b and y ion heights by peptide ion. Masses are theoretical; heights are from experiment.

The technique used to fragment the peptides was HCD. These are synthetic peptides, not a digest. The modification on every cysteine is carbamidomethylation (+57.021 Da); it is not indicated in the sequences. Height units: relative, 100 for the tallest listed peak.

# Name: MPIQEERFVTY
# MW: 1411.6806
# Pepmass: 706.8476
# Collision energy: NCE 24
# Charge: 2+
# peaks
182.081 : 15.4 (y1)
229.101 : 10.5 (b2)
283.129 : 77.1 (y2)
342.185 : 29.0 (b3)
343.187 : 3.0 (y5++)
382.197 : 3.2 (y3)
442.718 : 1.9 (b7++)
470.243 : 10.9 (b4)
516.253 : 16.3 (b8++)
529.266 : 3.0 (y4)
536.259 : 2.2 (y8++)
565.787 : 58.2 (b9++)
592.801 : 8.0 (y9++)
599.286 : 6.8 (b5)
616.311 : 100.0 (b10++)
641.327 : 67.5 (y10++)
685.367 : 7.9 (y5)
728.328 : 3.7 (b6)
814.409 : 15.8 (y6)
884.429 : 6.2 (b7)
943.452 : 28.5 (y7)
1031.498 : 10.4 (b8)
1071.510 : 44.4 (y8)
1130.566 : 67.5 (b9)
1184.595 : 24.5 (y9)
1231.614 : 8.0 (b10)
1281.647 : 11.7 (y10)

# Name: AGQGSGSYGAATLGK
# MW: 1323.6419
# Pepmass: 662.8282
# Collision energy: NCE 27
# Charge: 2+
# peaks
129.066 : 11.8 (b2)
147.113 : 17.2 (y1)
204.134 : 42.2 (y2)
257.124 : 37.5 (b3)
314.146 : 20.2 (b4)
317.218 : 30.6 (y3)
401.178 : 13.2 (b5)
418.266 : 14.7 (y4)
489.303 : 18.5 (y5)
545.231 : 7.5 (b7)
598.799 : 27.4 (y13++)
617.362 : 48.4 (y7)
627.310 : 10.7 (y14++)
780.425 : 37.8 (y8)
867.457 : 32.3 (y9)
924.479 : 64.8 (y10)
1011.511 : 44.9 (y11)
1068.532 : 100.0 (y12)

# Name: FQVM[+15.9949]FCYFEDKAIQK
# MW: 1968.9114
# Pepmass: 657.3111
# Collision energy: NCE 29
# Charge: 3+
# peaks
147.113 : 33.8 (y1)
275.171 : 21.6 (y2)
276.134 : 100.0 (b2)
294.197 : 2.2 (y5++)
375.203 : 14.4 (b3)
388.255 : 4.4 (y3)
459.293 : 12.2 (y4)
489.766 : 12.5 (y8++)
522.238 : 13.0 (b4)
571.298 : 4.6 (y9++)
587.388 : 10.9 (y5)
651.313 : 27.1 (y10++)
702.414 : 17.4 (y6)
724.848 : 49.3 (y11++)
798.365 : 55.6 (y12++)
829.337 : 4.3 (b6)
831.457 : 29.4 (y7)
847.899 : 91.2 (y13++)
978.525 : 35.0 (y8)
1141.589 : 21.9 (y9)
1301.620 : 12.2 (y10)
1448.688 : 15.6 (y11)

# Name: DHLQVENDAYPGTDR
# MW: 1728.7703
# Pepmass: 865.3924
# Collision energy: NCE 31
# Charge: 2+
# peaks
175.119 : 10.8 (y1)
253.093 : 100.0 (b2)
290.146 : 2.2 (y2)
366.177 : 52.2 (b3)
391.194 : 1.1 (y3)
448.215 : 3.4 (y4)
494.236 : 33.9 (b4)
545.268 : 50.4 (y5)
593.304 : 17.4 (b5)
708.331 : 10.3 (y6)
722.347 : 6.6 (b6)
779.368 : 29.2 (y7)
807.879 : 8.1 (y14++)
836.390 : 2.9 (b7)
894.395 : 9.4 (y8)
951.417 : 5.9 (b8)
1008.438 : 19.3 (y9)
1022.454 : 9.2 (b9)
1137.481 : 41.1 (y10)
1185.517 : 8.5 (b10)
1236.549 : 40.1 (y11)
1364.608 : 35.4 (y12)
1477.692 : 28.4 (y13)

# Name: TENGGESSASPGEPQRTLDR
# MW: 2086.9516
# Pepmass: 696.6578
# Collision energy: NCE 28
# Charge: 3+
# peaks
175.119 : 6.9 (y1)
231.098 : 36.8 (b2)
345.140 : 6.3 (b3)
402.162 : 3.7 (b4)
443.249 : 7.8 (y7++)
536.281 : 0.9 (y9++)
584.807 : 24.5 (y10++)
588.226 : 2.6 (b6)
628.323 : 22.5 (y11++)
663.842 : 23.8 (y12++)
707.358 : 31.2 (y13++)
750.874 : 72.7 (y14++)
815.395 : 20.5 (y15++)
843.906 : 29.6 (y16++)
872.416 : 54.2 (y17++)
929.438 : 100.0 (y18++)
993.959 : 2.9 (y19++)

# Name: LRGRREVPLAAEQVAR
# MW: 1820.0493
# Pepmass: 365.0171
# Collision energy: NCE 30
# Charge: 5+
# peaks
173.116 : 1.8 (y3++)
175.119 : 56.5 (y1)
237.145 : 0.6 (y4++)
246.156 : 99.5 (y2)
256.824 : 11.2 (b6+++)
270.192 : 0.6 (b2)
289.847 : 15.2 (b7+++)
320.212 : 13.1 (b5++)
322.198 : 59.0 (b8+++)
327.214 : 0.7 (b3)
345.224 : 71.5 (y3)
359.893 : 77.2 (b9+++)
383.572 : 100.0 (b10+++)
384.733 : 3.5 (b6++)
407.251 : 54.1 (b11+++)
434.267 : 8.0 (b7++)
450.265 : 37.5 (b12+++)
473.283 : 18.9 (y4)
482.794 : 6.5 (b8++)
492.951 : 5.5 (b13+++)
539.336 : 47.8 (b9++)
574.854 : 75.7 (b10++)
610.373 : 37.7 (b11++)
674.894 : 11.1 (b12++)

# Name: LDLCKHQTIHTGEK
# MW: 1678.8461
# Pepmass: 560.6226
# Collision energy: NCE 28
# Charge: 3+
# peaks
147.113 : 31.9 (y1)
229.118 : 34.4 (b2)
333.177 : 7.0 (y3)
434.225 : 16.5 (y4)
448.226 : 16.6 (b7++)
502.233 : 7.6 (b4)
525.770 : 18.6 (y9++)
555.292 : 57.0 (b9++)
571.283 : 19.9 (y5)
589.817 : 16.8 (y10++)
623.822 : 13.0 (b10++)
669.833 : 52.8 (y11++)
726.375 : 91.1 (y12++)
767.378 : 29.5 (b13++)
767.387 : 29.5 (b6)
783.888 : 100.0 (y13++)
785.415 : 17.3 (y7)
1050.533 : 10.0 (y9)

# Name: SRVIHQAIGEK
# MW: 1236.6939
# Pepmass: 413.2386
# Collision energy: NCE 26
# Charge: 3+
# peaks
147.113 : 34.2 (y1)
172.108 : 0.5 (b3++)
223.634 : 1.6 (y4++)
244.140 : 2.6 (b2)
259.153 : 0.3 (y5++)
276.155 : 3.2 (y2)
297.180 : 50.6 (b5++)
323.182 : 9.2 (y6++)
333.177 : 30.1 (y3)
343.209 : 6.8 (b3)
361.209 : 100.0 (b6++)
391.711 : 16.5 (y7++)
396.727 : 94.6 (b7++)
446.261 : 28.8 (y4)
448.253 : 1.0 (y8++)
453.269 : 22.9 (b8++)
456.293 : 48.6 (b4)
481.780 : 30.3 (b9++)
497.788 : 3.6 (y9++)
517.298 : 56.8 (y5)
546.301 : 38.9 (b10++)
593.352 : 62.0 (b5)
645.357 : 34.0 (y6)
721.410 : 3.1 (b6)
782.416 : 1.9 (y7)
792.448 : 4.1 (b7)
962.553 : 0.6 (b9)

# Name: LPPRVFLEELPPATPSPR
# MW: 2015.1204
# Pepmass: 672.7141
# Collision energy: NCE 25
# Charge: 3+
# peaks
175.119 : 2.5 (y1)
211.144 : 7.2 (b2)
363.201 : 3.3 (y7++)
411.727 : 100.0 (y8++)
456.257 : 2.5 (y4)
468.269 : 2.2 (y9++)
476.784 : 2.1 (b8++)
541.306 : 27.5 (b9++)
557.304 : 2.6 (y5)
597.848 : 10.4 (b10++)
628.341 : 2.3 (y6)
646.374 : 4.2 (b11++)
725.394 : 19.8 (y7)
822.447 : 39.5 (y8)
903.499 : 8.9 (y16++)
1081.604 : 14.8 (b9)
1194.688 : 23.2 (b10)

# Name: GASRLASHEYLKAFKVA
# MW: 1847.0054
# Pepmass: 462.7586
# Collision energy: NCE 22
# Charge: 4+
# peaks
129.066 : 11.7 (b2)
189.123 : 10.2 (y2)
268.166 : 28.5 (y5++)
278.664 : 8.5 (b6++)
317.218 : 6.4 (y3)
322.180 : 4.7 (b7++)
332.213 : 6.4 (y6++)
372.199 : 3.4 (b4)
390.709 : 20.0 (b8++)
402.561 : 17.2 (y10+++)
431.571 : 12.4 (y11+++)
438.570 : 10.7 (b12+++)
455.230 : 34.3 (b9++)
464.287 : 15.6 (y4)
470.287 : 11.8 (y8++)
485.283 : 3.4 (b5)
534.808 : 20.5 (y9++)
535.324 : 38.9 (y5)
536.762 : 39.1 (b10++)
544.979 : 6.9 (y14+++)
553.970 : 58.3 (b15+++)
556.320 : 7.6 (b6)
573.990 : 100.0 (y15+++)
586.993 : 47.6 (b16+++)
593.304 : 60.8 (b11++)
597.669 : 4.3 (y16+++)
603.338 : 18.9 (y10++)
643.352 : 7.5 (b7)
646.854 : 24.3 (y11++)
657.352 : 18.2 (b12++)
663.419 : 3.2 (y6)
682.372 : 2.7 (y12++)

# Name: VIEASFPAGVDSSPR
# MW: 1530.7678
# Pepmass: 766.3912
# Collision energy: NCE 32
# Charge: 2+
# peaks
175.119 : 1.3 (y1)
213.160 : 20.9 (b2)
272.172 : 3.5 (y2)
342.202 : 12.1 (b3)
359.204 : 3.1 (y3)
413.239 : 4.7 (b4)
443.225 : 9.7 (y9++)
446.236 : 15.2 (y4)
500.271 : 3.2 (b5)
516.759 : 3.3 (y10++)
561.263 : 5.7 (y5)
647.340 : 0.7 (b6)
660.331 : 1.4 (y6)
717.353 : 8.1 (y7)
744.393 : 0.4 (b7)
788.390 : 5.6 (y8)
885.442 : 100.0 (y9)
1032.511 : 16.3 (y10)
1119.543 : 19.5 (y11)
1173.579 : 0.5 (b12)
1190.580 : 12.5 (y12)
1319.623 : 14.1 (y13)
1432.707 : 0.2 (y14)